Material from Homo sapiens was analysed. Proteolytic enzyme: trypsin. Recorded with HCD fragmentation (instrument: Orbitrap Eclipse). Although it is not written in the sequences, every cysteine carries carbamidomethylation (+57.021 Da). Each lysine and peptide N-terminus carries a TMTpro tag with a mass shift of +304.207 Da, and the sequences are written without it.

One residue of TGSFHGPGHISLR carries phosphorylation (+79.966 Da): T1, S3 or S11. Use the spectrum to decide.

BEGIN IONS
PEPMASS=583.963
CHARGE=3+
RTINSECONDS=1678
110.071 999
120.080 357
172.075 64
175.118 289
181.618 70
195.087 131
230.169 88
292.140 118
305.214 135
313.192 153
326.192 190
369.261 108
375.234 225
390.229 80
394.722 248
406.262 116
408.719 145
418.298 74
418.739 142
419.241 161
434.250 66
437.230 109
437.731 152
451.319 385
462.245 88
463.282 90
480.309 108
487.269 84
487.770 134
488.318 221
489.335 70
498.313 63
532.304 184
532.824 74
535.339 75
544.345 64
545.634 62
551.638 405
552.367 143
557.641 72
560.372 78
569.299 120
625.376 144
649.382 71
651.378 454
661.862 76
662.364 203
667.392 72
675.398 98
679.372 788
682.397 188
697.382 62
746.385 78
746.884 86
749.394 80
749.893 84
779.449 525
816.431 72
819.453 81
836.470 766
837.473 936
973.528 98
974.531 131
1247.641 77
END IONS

TGS(ph)FHGPGHISLR, with S3 as the site. ion(s): b1 at 406.262 and b2 at 463.282 | fits: S3 | does not fit: T1. For y3 at 375.234, y7 at 779.449 and y8 at 836.470, S3 gives a match and placement on S11 gives none.

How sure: high, 99%
What each peak is: 175.12 y1; 375.23 y3; 488.32 y4; 625.38 y5; 313.19 y5^2; 682.40 y6; 779.45 y7; 390.23 y7^2; 836.47 y8; 418.74 y8^2; 973.53 y9; 487.27 y9^2; 406.26 b1; 463.28 b2; 532.30 b3-H3PO4; 679.37 b4-H3PO4; 816.43 b5-H3PO4; 408.72 b5-H3PO4^2; 437.23 b6-H3PO4^2; 195.09 int HG; 292.14 int HGP; 110.07 immonium H; 120.08 immonium F; 305.21 tag ion